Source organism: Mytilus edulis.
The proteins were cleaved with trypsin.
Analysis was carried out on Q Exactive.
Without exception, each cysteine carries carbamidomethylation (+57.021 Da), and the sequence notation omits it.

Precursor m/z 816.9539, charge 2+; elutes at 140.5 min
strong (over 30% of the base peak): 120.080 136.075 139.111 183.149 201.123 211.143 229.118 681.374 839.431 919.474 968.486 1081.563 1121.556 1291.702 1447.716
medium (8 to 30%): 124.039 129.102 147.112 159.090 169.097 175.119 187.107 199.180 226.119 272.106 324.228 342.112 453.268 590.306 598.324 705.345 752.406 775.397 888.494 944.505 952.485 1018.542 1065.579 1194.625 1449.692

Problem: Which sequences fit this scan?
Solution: {"EVLPLLESAPYVFR": 0.99}

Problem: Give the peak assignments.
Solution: [(175.119, "y1"), (681.374, "y5"), (752.406, "y6"), (839.431, "y7"), (968.486, "y8"), (1081.563, "y9"), (1291.702, "y11"), (229.118, "b2"), (1194.625, "b11-H2O"), (201.123, "a2"), (169.097, "AP internal"), (183.149, "LP-CO internal"), (211.143, "LP internal"), (324.228, "LPL internal"), (453.268, "PLLE internal"), (120.080, "imm. F"), (136.075, "imm. Y")]

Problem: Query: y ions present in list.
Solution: y1, y5, y6, y7, y8, y9 and y11.